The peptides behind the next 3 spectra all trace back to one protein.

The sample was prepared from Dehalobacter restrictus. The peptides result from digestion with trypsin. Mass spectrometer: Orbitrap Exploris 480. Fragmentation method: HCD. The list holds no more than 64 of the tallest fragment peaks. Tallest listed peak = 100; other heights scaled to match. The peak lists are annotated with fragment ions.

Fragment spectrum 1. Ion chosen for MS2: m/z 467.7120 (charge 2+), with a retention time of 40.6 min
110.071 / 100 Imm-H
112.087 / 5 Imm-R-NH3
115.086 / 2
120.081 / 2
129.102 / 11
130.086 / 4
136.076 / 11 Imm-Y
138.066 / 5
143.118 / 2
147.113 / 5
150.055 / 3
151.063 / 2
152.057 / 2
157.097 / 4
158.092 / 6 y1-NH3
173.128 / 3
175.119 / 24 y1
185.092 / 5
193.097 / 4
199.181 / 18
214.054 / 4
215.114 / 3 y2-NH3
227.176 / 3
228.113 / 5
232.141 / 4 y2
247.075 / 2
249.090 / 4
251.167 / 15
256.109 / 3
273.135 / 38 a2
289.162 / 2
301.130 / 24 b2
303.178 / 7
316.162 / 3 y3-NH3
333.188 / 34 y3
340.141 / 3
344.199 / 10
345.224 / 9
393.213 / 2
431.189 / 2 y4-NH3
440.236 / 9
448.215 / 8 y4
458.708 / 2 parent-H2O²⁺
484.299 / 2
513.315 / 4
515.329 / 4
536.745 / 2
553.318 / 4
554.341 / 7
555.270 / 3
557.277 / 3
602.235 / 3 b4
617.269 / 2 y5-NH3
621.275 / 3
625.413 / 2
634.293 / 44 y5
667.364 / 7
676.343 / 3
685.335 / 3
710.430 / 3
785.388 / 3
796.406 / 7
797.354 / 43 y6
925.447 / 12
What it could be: {"HYWDTGR": "99%"}
Looks chimeric with: LITM[Oxidation]EENLHQR [z=3] - b2 (227.176); y2 (303.178); y3 (440.236); y4 (553.318); y5 (667.364); y6 (796.406); y7 (925.447)

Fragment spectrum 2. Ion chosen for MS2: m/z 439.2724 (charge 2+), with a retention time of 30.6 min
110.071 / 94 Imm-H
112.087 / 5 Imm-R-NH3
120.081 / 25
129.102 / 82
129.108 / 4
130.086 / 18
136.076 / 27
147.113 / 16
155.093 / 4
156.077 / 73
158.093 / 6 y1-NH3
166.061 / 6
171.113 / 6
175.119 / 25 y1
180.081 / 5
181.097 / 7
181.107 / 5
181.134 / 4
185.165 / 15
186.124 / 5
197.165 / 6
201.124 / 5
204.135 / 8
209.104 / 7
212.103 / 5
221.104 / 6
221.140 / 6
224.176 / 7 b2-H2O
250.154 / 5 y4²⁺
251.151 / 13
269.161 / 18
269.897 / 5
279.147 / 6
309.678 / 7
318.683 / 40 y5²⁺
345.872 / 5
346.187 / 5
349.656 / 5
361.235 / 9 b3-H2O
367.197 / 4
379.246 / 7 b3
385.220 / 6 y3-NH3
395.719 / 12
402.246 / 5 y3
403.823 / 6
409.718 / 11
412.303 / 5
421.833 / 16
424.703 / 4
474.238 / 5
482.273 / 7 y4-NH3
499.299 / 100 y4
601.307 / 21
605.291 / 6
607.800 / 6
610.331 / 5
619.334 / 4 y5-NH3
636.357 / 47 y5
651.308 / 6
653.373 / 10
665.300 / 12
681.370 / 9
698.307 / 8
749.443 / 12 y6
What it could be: {"KIHPNIR": "99%"}

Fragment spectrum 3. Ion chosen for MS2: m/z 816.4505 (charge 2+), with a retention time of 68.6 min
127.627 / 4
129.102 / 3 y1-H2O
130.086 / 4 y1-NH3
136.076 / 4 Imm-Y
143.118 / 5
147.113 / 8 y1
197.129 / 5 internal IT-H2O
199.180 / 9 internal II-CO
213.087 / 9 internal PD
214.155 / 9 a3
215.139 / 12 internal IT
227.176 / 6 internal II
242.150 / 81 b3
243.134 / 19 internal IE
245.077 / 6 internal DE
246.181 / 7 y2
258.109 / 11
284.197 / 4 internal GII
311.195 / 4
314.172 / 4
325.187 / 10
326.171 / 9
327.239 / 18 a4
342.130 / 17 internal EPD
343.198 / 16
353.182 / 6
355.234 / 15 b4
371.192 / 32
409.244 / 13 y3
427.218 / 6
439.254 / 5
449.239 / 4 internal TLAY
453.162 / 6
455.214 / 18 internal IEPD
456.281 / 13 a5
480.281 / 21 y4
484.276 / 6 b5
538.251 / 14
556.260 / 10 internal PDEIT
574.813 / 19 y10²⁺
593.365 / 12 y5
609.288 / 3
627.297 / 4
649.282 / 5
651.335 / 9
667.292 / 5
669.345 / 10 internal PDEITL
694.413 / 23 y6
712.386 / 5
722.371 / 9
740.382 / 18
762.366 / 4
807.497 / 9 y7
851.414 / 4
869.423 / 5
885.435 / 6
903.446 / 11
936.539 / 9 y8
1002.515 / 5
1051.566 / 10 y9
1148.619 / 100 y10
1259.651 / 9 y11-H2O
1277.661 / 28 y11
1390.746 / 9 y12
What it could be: {"AGIIEPDEITLAYVK": "99%"}

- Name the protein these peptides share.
  3-isopropylmalate dehydratase large subunit (leuC, A0A857DJJ4).

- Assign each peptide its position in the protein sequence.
  HYWDTGR (93-99), AGIIEPDEITLAYVK (226-240), KIHPNIR (320-326).

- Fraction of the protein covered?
  29/424 residues (7%).